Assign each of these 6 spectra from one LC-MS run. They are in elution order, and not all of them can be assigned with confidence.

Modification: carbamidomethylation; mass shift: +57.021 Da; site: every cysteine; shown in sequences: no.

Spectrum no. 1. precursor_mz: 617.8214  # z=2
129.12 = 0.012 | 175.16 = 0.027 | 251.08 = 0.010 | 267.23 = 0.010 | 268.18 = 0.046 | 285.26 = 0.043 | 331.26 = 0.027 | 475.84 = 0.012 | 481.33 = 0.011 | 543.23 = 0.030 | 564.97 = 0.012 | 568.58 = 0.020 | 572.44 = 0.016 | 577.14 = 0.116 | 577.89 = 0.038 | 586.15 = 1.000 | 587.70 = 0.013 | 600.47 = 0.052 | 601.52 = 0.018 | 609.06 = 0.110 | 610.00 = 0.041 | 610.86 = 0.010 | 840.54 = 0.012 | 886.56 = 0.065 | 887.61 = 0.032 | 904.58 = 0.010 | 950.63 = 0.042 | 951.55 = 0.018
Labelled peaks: y1 at 175.16, b2-H2O at 267.23, b2-NH3 at 268.18, b2 at 285.26, y3 at 331.26, b4 at 481.33, a5 at 600.47, precursor-H2O(2+) at 609.06, b7-H2O at 886.56, y8 at 950.63, y8 iso1 at 951.55
Suggested sequence: QRPVFM(+15.99)EGVR
Estimated probability: 90%
Calculated mass: 1233.6288 Da
Error: -0.5 ppm
Explained intensity: 24%
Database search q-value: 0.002
Neutral mass: 1233.628 Da

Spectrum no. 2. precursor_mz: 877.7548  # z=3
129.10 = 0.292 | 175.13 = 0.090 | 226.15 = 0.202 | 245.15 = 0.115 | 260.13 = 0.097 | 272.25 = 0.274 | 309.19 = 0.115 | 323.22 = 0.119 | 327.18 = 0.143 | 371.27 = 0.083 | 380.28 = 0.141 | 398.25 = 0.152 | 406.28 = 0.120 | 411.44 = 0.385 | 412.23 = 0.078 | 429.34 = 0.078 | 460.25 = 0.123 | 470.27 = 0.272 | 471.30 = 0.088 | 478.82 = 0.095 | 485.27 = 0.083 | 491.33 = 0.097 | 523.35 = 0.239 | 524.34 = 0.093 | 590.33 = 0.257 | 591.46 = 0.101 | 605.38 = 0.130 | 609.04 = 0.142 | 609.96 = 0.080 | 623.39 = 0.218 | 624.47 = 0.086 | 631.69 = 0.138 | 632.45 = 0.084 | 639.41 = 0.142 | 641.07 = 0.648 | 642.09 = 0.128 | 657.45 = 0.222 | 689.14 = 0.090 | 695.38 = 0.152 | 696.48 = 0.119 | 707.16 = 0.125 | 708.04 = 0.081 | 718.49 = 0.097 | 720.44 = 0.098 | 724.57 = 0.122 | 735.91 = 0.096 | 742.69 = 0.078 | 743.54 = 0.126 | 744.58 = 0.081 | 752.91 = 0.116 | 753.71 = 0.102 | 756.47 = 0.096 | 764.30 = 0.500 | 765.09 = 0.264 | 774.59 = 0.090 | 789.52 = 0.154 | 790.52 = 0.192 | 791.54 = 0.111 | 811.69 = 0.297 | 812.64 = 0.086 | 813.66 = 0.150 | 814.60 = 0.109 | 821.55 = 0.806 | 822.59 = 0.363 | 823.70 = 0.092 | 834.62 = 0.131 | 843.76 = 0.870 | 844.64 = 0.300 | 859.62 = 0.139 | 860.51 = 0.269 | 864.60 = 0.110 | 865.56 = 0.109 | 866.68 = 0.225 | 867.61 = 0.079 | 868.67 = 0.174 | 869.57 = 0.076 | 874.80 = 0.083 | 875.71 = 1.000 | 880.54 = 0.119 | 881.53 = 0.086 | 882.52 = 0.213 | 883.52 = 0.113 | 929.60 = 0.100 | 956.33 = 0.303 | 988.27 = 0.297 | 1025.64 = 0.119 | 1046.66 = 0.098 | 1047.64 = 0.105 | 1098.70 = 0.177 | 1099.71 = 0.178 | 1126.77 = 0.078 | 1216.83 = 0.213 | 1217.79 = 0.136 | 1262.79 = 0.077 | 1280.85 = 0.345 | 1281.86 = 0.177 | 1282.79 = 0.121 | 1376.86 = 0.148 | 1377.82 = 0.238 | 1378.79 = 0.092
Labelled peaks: y1 at 175.13, b2 at 260.13, y2 at 272.25, y3 at 371.27, y7(2+) at 411.44, b4 at 485.27, b6-H2O at 639.41, y12(2+) at 641.07, b6 at 657.45, y6 at 724.57, y7 at 821.55, y7 iso1 at 822.59, y17(2+) at 875.71, b9 at 882.52, b9 iso1 at 883.52, y20(2+) at 988.27, y9 at 1025.64, y10 at 1126.77, y12-H2O at 1262.79, y12 at 1280.85, y12 iso1 at 1281.86
Suggested sequence: MQPQTAPGAPPAGM(+15.99)PGTGM(+15.99)PPQQVPR
Estimated probability: 99%
Calculated mass: 2630.2403 Da
Error: +0.8 ppm
Explained intensity: 32%
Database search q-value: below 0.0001
From protein: Uncharacterized protein (TGME49_232130, A0A125YLA3)
Protein positions: 122-147
Neutral mass: 2630.243 Da

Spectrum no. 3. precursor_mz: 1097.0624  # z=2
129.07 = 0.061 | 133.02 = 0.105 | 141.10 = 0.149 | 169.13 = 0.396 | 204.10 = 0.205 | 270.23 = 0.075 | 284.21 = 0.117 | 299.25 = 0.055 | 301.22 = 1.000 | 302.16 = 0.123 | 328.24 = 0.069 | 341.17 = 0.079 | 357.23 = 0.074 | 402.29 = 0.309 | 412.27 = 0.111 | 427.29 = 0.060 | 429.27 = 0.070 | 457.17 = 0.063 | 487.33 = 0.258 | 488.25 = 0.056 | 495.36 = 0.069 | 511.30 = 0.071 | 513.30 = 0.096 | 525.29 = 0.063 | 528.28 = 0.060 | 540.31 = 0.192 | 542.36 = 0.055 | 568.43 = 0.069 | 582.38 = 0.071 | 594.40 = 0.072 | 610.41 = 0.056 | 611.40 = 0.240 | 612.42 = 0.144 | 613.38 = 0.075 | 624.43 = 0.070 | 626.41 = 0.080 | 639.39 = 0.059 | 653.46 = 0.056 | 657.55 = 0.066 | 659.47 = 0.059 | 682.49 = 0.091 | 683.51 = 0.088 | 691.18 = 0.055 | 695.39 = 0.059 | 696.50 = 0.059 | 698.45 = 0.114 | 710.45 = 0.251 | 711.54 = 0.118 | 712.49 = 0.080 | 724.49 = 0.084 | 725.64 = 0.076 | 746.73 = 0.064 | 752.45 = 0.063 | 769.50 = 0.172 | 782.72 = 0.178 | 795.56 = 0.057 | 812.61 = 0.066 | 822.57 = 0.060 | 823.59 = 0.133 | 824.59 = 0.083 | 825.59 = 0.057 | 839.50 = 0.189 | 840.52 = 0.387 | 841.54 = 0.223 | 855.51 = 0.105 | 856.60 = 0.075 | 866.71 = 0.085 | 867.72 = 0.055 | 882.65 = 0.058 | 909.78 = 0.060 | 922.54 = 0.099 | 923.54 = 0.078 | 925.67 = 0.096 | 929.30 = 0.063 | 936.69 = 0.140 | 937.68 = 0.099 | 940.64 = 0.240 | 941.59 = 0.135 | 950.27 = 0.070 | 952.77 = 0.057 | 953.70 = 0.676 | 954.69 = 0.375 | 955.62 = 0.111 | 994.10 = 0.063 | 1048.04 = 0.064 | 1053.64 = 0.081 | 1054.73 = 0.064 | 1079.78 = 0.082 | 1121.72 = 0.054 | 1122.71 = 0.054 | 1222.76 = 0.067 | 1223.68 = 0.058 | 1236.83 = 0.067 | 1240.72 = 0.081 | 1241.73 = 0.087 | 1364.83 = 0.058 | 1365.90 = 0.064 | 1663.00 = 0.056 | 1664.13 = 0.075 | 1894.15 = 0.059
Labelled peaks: y1 at 133.02, y2 at 204.10, y3-NH3 at 284.21, y3 at 301.22, y4 at 402.29, b5-H2O at 495.36, b5 or y5-H2O at 513.30, b6-NH3 at 610.41, b7 at 698.45, b8-NH3 at 752.45, b8 at 769.50, b17(2+) at 782.72, a9 at 812.61, b9-H2O at 822.57, b9-NH3 at 823.59, b9-NH3 iso1 at 824.59, b9 at 840.52, b9 iso1 at 841.54, a10 at 925.67, b10-NH3 at 936.69, b10-NH3 iso1 at 937.68, b10 at 953.70, b10 iso1 at 954.69, b12 at 1121.72, y13-H2O at 1222.76, b13 at 1236.83, y13 at 1240.72, b15 at 1364.83, b18 at 1663.00
Suggested sequence: LKAEANAAALPADGAQAVETPAN
Estimated probability: 99%
Calculated mass: 2192.1073 Da
Error: +1.3 ppm
Explained intensity: 44%
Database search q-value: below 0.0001
From protein: Uncharacterized protein (TGME49_306190, A0A125YVN5)
Protein positions: 447-469
Neutral mass: 2192.110 Da

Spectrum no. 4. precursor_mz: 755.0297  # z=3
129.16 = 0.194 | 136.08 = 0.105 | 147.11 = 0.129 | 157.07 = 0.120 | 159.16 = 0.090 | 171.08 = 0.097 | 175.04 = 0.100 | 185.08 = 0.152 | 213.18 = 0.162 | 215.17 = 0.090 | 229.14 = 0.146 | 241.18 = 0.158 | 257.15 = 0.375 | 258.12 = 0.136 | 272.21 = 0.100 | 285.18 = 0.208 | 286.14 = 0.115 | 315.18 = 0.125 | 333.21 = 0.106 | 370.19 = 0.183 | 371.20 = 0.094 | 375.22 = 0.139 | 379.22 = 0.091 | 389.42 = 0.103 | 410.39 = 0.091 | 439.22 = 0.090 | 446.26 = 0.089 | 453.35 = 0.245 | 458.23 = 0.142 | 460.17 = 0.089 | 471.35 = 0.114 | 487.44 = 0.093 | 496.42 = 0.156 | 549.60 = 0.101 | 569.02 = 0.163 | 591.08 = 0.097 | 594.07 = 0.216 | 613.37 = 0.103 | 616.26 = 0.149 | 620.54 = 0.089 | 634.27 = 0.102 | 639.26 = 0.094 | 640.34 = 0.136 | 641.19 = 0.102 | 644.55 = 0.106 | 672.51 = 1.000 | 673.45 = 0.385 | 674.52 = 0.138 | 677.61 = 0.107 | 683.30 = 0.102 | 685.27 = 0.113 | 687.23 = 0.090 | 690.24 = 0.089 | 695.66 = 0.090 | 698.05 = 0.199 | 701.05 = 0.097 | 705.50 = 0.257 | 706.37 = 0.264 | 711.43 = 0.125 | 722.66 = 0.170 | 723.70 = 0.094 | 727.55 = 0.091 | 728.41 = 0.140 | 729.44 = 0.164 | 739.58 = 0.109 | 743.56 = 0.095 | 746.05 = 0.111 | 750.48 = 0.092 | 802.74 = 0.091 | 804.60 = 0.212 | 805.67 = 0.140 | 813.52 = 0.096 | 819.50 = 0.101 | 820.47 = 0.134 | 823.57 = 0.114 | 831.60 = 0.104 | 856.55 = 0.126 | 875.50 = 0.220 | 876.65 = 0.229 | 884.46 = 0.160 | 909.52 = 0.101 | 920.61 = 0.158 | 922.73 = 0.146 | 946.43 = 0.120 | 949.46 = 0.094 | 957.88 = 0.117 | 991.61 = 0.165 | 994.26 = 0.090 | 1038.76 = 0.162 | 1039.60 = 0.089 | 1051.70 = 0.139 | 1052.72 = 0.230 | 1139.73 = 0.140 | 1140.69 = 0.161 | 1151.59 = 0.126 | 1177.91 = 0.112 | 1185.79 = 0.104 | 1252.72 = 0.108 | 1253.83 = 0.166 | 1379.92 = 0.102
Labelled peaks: a2 at 129.16, b2 or y1-H2O at 157.07, y1 at 175.04, a3 at 257.15, b3 at 285.18, y3 at 375.22, y4-NH3 at 471.35, b7 at 613.37, y6 at 672.51, y6 iso1 at 673.45, b9 at 813.52, y7 at 819.50, b10 at 884.46, y8 at 920.61, y9 at 991.61, y10 at 1151.59
Suggested sequence: GVQAGEAEAAVECATM(+15.99)PSIVTR
Estimated probability: 99%
Calculated mass: 2262.0620 Da
Error: +2.3 ppm
Explained intensity: 25%
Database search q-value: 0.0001
From protein: Uncharacterized protein (TGME49_217680, S8EUV4)
Protein positions: 1674-1695
Neutral mass: 2262.067 Da

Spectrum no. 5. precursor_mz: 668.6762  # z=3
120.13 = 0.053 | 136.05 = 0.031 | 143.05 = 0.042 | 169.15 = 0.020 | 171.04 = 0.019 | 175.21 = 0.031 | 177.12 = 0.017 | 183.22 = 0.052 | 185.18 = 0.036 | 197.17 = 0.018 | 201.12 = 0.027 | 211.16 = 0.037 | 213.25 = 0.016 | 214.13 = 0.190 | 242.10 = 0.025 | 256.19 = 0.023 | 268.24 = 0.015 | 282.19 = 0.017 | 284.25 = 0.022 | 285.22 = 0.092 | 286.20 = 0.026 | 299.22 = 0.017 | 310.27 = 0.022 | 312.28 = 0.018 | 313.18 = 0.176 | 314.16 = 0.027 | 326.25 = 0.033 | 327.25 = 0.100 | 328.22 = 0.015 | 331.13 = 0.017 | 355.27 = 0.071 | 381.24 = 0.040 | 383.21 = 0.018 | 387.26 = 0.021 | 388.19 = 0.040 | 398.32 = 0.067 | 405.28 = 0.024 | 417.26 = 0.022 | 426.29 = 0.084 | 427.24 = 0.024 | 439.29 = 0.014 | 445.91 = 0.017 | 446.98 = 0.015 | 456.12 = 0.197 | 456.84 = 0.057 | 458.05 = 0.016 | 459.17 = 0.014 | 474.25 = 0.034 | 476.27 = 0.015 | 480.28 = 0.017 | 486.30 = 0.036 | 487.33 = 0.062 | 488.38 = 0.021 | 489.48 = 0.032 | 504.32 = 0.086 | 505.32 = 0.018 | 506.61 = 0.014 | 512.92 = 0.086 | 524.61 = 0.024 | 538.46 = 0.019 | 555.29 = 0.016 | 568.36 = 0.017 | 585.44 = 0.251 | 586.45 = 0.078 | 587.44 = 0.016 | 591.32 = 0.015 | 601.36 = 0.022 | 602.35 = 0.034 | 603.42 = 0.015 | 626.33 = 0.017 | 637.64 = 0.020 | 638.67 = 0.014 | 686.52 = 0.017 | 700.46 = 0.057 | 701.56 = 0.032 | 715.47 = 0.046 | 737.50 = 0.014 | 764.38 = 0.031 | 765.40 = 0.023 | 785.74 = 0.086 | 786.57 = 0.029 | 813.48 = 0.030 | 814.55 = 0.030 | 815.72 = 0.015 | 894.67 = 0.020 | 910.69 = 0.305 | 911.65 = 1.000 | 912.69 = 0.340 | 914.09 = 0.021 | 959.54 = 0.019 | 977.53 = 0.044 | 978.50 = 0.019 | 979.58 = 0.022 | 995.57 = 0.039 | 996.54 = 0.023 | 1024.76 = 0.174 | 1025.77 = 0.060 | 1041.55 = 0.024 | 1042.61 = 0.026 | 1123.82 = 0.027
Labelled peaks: Y immonium at 136.05, y1 at 175.21, b3-H2O at 387.26, b3-NH3 at 388.19, b3 at 405.28, b7(2+) at 426.29, y8(2+) at 456.12, b4-H2O at 486.30, b4 at 504.32, b4 iso1 at 505.32, y5 at 585.44, y5 iso1 at 586.45, b5 at 601.36, y6 at 700.46, y6 iso1 at 701.56, b6 at 764.38, y7 at 813.48, y8 at 910.69, b9 at 995.57, b9 iso1 at 996.54
Suggested sequence: QM(+15.99)EVPYSGSVPLDPSLLR
Estimated probability: 99%
Calculated mass: 2003.0034 Da
Error: +1.7 ppm
Explained intensity: 26%
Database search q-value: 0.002
From protein: Cytosolic Fe-S cluster assembly factor NUBP1 homolog (TGME49_280730, A0A125YQ56)
Protein positions: 353-370
Neutral mass: 2003.007 Da

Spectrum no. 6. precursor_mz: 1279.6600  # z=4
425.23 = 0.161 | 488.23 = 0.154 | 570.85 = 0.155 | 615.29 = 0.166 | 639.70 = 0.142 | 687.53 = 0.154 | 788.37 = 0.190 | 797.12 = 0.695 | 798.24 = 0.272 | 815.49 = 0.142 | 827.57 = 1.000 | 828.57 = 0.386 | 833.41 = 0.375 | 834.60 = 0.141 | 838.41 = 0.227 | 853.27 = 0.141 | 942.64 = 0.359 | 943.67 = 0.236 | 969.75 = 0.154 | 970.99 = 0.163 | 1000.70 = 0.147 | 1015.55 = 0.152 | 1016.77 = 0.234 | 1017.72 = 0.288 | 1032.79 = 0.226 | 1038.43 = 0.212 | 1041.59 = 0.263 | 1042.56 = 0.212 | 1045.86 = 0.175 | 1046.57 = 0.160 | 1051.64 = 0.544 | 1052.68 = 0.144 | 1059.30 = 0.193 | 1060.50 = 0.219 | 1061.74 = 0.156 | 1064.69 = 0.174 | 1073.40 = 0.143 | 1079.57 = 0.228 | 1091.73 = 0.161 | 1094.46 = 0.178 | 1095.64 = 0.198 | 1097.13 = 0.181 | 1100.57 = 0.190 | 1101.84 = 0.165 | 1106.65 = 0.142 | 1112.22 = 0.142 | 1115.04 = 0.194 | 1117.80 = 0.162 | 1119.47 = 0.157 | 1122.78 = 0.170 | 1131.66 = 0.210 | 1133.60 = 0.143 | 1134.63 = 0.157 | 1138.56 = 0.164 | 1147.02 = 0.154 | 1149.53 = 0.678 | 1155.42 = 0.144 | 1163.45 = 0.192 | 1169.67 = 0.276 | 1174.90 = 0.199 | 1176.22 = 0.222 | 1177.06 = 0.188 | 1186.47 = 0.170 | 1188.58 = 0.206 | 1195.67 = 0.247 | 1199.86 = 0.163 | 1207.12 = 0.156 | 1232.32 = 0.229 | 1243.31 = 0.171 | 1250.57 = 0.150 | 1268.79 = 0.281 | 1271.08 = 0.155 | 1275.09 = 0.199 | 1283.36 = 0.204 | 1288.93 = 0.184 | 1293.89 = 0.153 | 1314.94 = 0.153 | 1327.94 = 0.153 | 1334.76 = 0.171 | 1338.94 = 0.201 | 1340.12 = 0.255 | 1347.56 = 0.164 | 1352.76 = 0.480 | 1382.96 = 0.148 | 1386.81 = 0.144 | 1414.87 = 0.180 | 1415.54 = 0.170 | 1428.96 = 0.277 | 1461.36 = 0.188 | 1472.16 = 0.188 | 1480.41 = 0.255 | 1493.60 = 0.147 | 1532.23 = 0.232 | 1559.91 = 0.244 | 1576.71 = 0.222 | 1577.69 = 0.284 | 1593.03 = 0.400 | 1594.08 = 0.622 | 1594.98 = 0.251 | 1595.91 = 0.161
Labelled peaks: nothing assigned
Suggested sequence: unknown
Neutral mass: 5114.611 Da

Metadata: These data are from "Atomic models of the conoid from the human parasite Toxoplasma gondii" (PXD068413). Derived from Toxoplasma gondii. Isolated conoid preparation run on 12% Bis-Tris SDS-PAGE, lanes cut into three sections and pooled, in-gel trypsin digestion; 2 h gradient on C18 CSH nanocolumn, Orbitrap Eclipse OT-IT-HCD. Protease used: trypsin. Mass spectrometer used: Orbitrap Eclipse. Expect fragment mass errors of up to 0.5 m/z.